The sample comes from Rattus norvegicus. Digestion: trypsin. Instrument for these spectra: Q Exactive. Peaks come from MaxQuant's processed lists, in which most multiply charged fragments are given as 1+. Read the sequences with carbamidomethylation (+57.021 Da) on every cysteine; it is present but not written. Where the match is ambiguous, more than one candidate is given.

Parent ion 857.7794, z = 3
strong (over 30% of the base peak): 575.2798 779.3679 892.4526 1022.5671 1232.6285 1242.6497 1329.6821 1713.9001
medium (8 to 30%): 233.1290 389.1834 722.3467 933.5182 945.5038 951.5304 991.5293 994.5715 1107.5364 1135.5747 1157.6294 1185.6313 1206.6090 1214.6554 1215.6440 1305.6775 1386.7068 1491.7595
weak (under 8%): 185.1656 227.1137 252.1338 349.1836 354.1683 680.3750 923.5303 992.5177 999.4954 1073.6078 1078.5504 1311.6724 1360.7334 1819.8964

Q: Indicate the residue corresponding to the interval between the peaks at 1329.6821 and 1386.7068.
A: The gap comes to 57.0247. The residue that fits is glycine (G), residue mass 57.0215.

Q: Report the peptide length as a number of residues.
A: The peptide is 25 residues long.

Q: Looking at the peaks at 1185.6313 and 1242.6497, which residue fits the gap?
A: The spacing comes out at 57.0184. That corresponds to glycine (G), residue mass 57.0215.

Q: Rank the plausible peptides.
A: SRPPLELSAAYGPPGSVLGFPESSR, 99%

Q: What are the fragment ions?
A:
mz,ion
227.11,b2-NH3
252.13,internal-GPP
349.18,y3
389.18,internal-AYGP
575.28,y5
680.38,b6
722.35,y6
779.37,y7
892.45,y8
923.53,a9
933.52,b9-H2O
951.53,b9
991.53,y9
994.57,a10
1022.57,b10
1078.55,y10
1135.57,y11
1157.63,a11
1185.63,b11
1214.66,a12
1232.63,y12
1242.65,b12
1311.67,y13-H2O
1329.68,y13
1386.71,y14